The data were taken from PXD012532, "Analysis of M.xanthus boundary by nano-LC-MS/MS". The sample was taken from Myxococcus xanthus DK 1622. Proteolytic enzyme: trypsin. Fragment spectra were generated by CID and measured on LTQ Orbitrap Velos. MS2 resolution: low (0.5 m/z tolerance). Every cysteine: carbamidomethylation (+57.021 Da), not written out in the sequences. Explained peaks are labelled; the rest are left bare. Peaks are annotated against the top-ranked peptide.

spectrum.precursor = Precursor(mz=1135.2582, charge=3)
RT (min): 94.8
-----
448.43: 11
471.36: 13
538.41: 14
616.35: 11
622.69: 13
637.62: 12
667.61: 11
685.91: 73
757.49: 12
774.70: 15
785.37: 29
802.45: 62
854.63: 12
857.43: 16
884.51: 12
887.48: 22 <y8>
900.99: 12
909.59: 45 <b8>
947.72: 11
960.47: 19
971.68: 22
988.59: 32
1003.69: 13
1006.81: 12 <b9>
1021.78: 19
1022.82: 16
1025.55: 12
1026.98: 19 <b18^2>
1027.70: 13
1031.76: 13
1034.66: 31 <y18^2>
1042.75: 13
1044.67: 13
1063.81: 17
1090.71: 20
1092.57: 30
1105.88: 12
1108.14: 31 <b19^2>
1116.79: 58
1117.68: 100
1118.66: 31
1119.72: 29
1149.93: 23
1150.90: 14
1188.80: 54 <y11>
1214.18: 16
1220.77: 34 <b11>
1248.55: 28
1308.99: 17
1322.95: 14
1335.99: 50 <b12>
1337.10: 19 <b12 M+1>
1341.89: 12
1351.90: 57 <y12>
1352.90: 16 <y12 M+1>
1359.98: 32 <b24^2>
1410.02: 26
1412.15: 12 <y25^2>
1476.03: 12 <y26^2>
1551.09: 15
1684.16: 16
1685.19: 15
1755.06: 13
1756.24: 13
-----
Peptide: LLLLQDGRPLTDPWTGQFYGDETTPLTNLK at M+1
Confidence: fair, 75%
Close rivals: LLLLQDGRPLTDPWTGQ[Deamidated]FYGDETTPLTNLK, speculative, 15%
Deamidation and a 13C precursor both add about 1 Da.
Measured neutral mass: 3402.753 Da (M+1 peak)